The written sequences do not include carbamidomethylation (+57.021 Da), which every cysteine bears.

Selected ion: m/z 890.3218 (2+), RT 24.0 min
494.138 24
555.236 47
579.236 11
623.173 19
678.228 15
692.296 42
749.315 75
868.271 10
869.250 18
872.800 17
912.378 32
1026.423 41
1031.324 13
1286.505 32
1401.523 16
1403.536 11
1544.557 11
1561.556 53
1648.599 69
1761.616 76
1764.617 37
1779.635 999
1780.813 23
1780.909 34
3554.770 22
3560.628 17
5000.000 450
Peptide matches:
* MSCDEMNYGHGCYR 99%
Calculated monoisotopic mass: 1778.6269 Da
Precursor error: +1.2 ppm
Share of listed intensity explained: 68%
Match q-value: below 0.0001
Order not shown by the fragments: G11-R14
Explained peaks:
494.138 24 b4
555.236 47 y4
579.236 11 y9^2+
623.173 19 b5
678.228 15 ?
692.296 42 y5
749.315 75 y6
868.271 10 b7
869.250 18 ?
872.800 17 ?
912.378 32 y7
1026.423 41 y8
1031.324 13 b8
1286.505 32 y10
1401.523 16 y11
1403.536 11 ?
1544.557 11 y12-17
1561.556 53 y12
1648.599 69 y13
1761.616 76 ?
1764.617 37 ?
1779.635 999 p
1780.813 23 ?
1780.909 34 ?
3554.770 22 ?
3560.628 17 ?
5000.000 450 ?

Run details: Material from Adineta vaga was analysed. Conditions of this sample: material: whole animal soluble protein extract. The digest was prepared with trypsin. The instrument used was timsTOF Pro.